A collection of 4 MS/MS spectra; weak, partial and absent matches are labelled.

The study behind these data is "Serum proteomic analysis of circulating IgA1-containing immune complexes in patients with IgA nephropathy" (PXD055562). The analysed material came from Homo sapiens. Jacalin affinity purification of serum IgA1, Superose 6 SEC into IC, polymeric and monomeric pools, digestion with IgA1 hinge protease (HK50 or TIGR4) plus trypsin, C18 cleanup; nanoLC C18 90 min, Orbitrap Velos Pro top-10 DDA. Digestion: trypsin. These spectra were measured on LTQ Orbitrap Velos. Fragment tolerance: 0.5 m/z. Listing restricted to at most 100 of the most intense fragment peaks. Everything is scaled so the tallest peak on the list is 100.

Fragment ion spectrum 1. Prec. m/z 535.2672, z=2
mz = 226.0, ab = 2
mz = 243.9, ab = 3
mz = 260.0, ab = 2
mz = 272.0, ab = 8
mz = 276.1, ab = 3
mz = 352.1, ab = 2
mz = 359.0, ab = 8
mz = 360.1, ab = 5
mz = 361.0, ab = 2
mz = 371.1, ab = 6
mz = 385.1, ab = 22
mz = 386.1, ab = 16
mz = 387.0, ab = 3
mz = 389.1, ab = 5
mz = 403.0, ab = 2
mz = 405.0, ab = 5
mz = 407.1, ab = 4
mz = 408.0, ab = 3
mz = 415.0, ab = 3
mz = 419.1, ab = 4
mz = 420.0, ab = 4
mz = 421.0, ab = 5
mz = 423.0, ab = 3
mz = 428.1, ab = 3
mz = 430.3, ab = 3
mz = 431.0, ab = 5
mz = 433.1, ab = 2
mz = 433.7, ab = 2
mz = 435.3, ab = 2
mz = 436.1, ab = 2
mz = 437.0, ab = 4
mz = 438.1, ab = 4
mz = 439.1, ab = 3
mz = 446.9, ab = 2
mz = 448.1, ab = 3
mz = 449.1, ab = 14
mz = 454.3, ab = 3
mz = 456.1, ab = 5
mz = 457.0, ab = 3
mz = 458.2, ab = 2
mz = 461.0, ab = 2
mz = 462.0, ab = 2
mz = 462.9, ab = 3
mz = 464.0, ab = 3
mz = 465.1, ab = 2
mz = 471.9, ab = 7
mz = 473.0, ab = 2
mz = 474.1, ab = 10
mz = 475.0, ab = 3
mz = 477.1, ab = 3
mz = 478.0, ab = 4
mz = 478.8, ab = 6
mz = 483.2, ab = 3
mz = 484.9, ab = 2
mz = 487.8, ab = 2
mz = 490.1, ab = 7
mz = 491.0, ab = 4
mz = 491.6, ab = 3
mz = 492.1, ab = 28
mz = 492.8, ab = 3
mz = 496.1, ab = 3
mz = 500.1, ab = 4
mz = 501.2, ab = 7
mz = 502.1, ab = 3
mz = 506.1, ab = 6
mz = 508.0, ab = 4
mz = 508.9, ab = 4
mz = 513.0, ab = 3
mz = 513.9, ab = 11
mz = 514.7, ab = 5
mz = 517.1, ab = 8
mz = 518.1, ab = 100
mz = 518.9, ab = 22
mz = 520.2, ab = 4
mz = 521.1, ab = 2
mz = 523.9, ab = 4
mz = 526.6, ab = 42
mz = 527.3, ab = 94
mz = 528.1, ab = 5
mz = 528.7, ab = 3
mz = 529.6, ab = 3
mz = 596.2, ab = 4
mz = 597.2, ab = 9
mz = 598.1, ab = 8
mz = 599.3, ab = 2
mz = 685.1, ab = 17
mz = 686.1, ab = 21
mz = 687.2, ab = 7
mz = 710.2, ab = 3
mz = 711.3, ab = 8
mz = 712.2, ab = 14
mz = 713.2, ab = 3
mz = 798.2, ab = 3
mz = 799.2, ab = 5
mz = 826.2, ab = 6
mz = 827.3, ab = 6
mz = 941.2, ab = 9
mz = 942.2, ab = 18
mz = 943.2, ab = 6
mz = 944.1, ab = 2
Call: QM[Oxidation]QGHLSPR (confidence 0.70)
Peak identities:
ion	m/z
y_2	272.0
b_2	276.1
y_3	359.0
b_4	461.0
p-H2O 2+	526.6
b_6	711.3
b_7	798.2
y_8	941.2

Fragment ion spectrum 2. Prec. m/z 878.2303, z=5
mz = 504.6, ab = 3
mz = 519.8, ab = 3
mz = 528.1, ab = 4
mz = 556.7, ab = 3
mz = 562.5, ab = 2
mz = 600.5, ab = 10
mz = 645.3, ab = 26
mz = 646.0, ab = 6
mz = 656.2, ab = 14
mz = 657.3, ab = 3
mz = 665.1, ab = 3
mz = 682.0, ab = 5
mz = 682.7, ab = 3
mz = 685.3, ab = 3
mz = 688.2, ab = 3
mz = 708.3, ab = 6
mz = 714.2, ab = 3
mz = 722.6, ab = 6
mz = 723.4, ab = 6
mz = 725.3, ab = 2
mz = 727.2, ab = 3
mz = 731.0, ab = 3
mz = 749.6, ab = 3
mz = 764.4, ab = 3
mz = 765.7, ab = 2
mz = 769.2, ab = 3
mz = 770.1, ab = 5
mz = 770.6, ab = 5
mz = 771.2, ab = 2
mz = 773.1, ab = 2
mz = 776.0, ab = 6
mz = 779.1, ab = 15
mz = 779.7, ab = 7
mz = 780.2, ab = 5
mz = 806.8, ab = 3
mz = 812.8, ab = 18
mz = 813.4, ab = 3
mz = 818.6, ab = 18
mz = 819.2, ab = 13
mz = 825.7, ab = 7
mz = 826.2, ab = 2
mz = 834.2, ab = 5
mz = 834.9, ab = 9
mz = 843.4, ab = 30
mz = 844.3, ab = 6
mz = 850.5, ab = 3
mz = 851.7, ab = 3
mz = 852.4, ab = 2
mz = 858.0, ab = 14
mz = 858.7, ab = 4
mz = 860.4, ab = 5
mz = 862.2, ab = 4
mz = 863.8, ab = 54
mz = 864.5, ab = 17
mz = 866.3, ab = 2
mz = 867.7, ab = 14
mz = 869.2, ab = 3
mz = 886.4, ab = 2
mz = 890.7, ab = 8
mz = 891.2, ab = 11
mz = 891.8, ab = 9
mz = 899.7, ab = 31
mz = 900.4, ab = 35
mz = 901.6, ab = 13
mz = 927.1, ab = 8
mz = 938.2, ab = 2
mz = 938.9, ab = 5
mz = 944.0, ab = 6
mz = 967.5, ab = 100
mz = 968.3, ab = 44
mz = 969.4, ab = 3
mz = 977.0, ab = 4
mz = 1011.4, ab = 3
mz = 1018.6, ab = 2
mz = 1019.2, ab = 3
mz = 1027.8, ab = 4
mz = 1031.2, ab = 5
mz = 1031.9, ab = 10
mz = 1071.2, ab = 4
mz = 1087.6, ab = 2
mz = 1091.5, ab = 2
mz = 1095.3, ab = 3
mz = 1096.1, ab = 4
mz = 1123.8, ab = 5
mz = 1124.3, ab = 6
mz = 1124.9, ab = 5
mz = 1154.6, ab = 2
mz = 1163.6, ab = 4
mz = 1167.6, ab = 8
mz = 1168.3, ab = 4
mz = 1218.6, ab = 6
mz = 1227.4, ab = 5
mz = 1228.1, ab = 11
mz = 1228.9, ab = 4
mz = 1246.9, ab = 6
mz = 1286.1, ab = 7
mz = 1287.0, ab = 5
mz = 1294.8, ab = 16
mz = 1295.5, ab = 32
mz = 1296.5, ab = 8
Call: TPFVTHPGYDTGNGIQLPGTSGQQPSVGQQM[Oxidation]IFEEHGFRR (confidence 0.85)
Peak identities:
ion	m/z
y_20 3+ or b_15 2+	779.1
y_21 3+	812.8
b_16 2+	843.4
y_23 3+	863.8
b_17 2+	900.4
y_16 2+	967.5
y_23 2+	1295.5

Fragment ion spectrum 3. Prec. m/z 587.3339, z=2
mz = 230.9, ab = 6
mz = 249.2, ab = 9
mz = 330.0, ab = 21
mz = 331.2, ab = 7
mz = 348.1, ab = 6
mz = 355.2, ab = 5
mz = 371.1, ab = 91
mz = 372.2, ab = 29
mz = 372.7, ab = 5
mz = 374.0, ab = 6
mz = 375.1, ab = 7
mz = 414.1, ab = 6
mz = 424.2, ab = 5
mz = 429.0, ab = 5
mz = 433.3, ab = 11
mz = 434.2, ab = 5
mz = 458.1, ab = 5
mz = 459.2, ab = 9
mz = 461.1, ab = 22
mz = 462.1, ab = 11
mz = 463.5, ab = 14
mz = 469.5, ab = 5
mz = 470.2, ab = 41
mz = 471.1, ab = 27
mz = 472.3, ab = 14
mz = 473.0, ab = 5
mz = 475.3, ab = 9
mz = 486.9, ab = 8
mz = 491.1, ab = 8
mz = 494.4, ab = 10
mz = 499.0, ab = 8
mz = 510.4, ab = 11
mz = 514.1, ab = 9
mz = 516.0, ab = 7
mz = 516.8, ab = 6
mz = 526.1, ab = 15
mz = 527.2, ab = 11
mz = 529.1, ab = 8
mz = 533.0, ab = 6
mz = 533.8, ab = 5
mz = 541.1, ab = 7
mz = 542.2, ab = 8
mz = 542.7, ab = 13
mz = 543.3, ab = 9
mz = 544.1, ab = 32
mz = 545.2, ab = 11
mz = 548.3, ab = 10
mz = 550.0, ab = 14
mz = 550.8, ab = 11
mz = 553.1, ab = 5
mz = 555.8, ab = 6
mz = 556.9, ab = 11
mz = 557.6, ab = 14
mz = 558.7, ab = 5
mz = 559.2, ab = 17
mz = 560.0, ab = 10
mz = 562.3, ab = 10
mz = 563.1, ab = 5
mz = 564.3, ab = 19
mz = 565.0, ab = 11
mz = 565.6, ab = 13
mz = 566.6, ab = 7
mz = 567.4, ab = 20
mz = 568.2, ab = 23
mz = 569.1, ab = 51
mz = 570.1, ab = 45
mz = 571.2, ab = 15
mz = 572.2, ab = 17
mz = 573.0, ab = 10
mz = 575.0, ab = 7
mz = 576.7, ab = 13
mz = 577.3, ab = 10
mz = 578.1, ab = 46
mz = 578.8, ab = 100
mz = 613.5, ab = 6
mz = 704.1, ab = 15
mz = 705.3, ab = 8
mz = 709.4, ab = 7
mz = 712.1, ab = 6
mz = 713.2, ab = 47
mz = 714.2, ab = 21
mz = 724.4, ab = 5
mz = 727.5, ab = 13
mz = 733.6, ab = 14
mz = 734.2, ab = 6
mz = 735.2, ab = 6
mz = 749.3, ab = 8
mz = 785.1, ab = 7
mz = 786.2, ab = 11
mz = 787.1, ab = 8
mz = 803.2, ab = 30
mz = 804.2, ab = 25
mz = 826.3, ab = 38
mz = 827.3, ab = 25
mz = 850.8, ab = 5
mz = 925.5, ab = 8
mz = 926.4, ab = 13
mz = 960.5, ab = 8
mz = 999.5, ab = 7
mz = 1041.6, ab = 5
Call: LLGSVVYAHSK (confidence 0.45)
Peak identities:
ion	m/z
b_4 or y_3	371.1
b_5	470.2
b_6	569.1
p-H2O 2+	578.1
y_6	704.1
y_6 isotope	705.3
y_7	803.2

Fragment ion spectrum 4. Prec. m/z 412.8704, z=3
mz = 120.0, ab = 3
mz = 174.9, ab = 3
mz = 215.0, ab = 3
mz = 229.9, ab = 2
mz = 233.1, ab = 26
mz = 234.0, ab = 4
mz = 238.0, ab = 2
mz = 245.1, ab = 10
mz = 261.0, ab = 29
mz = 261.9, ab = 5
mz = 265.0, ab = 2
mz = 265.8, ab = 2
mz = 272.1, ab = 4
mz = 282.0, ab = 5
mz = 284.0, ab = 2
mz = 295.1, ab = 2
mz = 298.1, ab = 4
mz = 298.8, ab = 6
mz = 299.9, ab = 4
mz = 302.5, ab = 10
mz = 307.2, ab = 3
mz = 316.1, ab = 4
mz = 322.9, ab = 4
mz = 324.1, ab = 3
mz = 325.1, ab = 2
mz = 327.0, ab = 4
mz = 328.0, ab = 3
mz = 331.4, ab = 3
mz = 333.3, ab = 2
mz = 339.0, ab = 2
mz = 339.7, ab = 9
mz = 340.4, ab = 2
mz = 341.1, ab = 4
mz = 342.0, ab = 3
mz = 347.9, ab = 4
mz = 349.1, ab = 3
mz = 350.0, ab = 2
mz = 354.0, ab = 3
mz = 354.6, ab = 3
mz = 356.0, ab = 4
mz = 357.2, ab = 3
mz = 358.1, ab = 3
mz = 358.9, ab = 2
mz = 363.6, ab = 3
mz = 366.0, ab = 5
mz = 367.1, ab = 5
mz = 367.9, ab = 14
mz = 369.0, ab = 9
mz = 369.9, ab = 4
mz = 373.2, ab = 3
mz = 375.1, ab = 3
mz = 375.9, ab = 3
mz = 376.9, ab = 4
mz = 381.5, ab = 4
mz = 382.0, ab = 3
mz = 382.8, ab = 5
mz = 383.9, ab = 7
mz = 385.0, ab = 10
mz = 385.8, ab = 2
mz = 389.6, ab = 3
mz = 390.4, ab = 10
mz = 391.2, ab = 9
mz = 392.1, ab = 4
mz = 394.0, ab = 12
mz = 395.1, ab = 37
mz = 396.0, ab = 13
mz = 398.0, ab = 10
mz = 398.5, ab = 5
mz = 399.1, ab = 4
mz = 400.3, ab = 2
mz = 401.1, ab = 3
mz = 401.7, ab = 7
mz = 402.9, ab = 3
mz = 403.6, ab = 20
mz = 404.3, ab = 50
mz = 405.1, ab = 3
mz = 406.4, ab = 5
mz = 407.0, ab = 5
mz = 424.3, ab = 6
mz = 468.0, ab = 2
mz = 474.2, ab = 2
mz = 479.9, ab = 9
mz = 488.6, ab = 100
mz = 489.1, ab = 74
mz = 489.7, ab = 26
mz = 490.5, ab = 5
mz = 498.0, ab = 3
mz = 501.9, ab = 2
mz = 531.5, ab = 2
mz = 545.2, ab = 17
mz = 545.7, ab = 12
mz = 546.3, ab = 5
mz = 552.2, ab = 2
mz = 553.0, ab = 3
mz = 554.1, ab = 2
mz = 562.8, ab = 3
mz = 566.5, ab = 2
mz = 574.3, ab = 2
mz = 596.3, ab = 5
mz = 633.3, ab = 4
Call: no confident match